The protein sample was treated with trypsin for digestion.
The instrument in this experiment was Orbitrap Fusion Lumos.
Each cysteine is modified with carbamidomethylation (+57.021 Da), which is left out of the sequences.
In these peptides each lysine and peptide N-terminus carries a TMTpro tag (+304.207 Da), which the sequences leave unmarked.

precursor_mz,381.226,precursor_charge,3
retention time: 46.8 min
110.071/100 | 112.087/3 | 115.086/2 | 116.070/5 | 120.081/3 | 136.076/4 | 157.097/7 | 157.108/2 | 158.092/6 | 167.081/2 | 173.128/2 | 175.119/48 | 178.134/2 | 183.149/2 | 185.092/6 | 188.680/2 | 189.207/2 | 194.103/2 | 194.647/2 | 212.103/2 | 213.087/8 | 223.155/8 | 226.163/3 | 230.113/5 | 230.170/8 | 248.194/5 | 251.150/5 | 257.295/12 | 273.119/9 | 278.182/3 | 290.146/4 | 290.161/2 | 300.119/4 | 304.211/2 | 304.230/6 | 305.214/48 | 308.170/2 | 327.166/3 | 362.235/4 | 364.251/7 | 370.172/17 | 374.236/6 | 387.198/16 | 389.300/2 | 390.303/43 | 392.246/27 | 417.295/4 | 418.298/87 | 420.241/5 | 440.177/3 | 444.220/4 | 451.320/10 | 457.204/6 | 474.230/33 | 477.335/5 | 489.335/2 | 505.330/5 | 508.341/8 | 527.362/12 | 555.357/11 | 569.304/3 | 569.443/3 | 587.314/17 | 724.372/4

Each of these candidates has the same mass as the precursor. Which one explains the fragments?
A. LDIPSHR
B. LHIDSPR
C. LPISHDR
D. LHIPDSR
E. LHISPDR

E, LHISPDR. Matched b and y ions per candidate: 3 for A, 7 for B, 4 for C, 7 for D and 10 for E.

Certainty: 99%
Marked peaks: 110.07 [immonium H], 112.09 [immonium R-NH3], 157.10 [int(SP-CO)], 157.11 [y1-H2O], 158.09 [y1-NH3], 167.08 [int(SP-H2O)], 175.12 [y1], 185.09 [int(SP)], 194.10 [y3(2+)], 213.09 [int(PD)], 223.16 [int(HI-CO)], 251.15 [int(HI)], 273.12 [y2-NH3], 278.18 [b2(2+)], 290.15 [y2], 300.12 [int(SPD)], 305.21 [tag ion], 370.17 [y3-NH3], 387.20 [y3], 390.30 [a1], 418.30 [b1], 457.20 [y4-NH3], 474.23 [y4], 527.36 [a2], 555.36 [b2], 569.30 [y5-H2O], 587.31 [y5], 724.37 [y6]